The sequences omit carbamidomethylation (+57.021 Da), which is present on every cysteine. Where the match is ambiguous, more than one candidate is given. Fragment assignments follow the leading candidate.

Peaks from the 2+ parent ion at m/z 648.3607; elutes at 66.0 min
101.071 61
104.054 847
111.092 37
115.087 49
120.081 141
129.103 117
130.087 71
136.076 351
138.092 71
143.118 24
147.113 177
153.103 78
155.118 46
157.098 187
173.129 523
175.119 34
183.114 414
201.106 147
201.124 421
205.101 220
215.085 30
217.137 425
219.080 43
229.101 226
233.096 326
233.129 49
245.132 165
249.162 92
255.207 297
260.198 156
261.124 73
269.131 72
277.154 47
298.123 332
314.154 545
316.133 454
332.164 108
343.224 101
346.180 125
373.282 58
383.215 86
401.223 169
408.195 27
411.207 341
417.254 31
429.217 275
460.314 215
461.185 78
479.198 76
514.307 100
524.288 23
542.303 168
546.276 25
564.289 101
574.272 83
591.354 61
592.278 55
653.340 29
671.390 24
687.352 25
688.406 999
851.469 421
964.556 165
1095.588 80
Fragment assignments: y1 (147.11), y2 (260.20), y3 (373.28), y4 (460.31), y5 (591.35), y6 (688.41), y7 (851.47), y8 (964.56), y9 (1095.59), b2 (201.12), b3 (332.16), y1-H2O (129.10), y1-NH3 (130.09), b2-H2O (183.11), b3-H2O (314.15), b6-H2O (687.35), a2 (173.13), internal-PM-CO (201.11), internal-TM-CO (205.10), internal-TM-H2O (215.09), internal-ML-CO (217.14), internal-MS (219.08), internal-PM (229.10), internal-TM (233.10), internal-YP-CO (233.13), internal-ML (245.13), internal-LY-CO (249.16), internal-YP (261.12), internal-LY (277.15), internal-PMS-H2O (298.12), internal-PMS (316.13), internal-TML (346.18), internal-MLY (408.20), internal-PMSI (429.22), internal-YPMS (479.20), internal-PMSIL (542.30), Imm-M (104.05), Imm-Y (136.08)
Match: VTMLYPMSILK
Conf.: 0.99
Formula: C60H102N12O15S2
Precursor error: +3.0 ppm
Matched intensity: 79%
Bond coverage: 9 of 10
Neutral mass: 1294.707 Da
Order not shown by the fragments: V1-T2

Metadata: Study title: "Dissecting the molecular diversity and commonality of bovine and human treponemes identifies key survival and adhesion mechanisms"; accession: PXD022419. The sample: material: cell pellet. Digestion was done with trypsin. Spectra from Q Exactive.